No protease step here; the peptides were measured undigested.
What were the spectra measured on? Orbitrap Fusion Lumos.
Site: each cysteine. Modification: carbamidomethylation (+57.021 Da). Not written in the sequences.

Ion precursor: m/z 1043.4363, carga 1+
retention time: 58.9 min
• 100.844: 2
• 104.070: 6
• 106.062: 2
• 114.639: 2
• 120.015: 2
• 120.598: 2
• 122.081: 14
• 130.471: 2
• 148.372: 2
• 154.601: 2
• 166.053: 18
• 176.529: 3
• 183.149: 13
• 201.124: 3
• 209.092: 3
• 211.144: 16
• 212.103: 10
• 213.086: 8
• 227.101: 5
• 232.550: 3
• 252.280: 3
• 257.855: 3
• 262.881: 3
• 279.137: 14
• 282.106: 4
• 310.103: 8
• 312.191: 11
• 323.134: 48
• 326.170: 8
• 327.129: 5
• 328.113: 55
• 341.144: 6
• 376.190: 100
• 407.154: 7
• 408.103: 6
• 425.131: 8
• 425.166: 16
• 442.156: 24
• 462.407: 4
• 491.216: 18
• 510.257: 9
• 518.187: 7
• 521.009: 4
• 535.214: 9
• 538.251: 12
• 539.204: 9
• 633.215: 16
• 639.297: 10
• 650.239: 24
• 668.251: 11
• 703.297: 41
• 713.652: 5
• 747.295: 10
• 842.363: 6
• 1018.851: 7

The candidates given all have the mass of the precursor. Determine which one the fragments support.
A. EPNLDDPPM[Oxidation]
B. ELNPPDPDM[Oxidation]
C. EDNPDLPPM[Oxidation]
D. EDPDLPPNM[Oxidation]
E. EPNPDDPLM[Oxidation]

E, that is, EPNPDDPLM[Oxidation].

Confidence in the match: secure
Ion assignments:
| m/z | ion |
|---|---|
| 166.053 | y_1 |
| 227.101 | b_2 |
| 279.137 | y_2 |
| 312.191 | y_3-CH4SO |
| 326.170 | internal DPL |
| 327.129 | internal NPD |
| 328.113 | internal PDD |
| 341.144 | b_3 |
| 376.190 | y_3 |
| 425.166 | internal PDDP |
| 442.156 | internal NPDD |
| 491.216 | y_4 |
| 535.214 | b_5-H2O |
| 538.251 | internal PDDPL |
| 539.204 | internal PNPDD |
| 639.297 | y_6-CH4SO |
| 650.239 | b_6-H2O |
| 668.251 | b_6 |
| 703.297 | y_6 |
| 747.295 | b_7-H2O |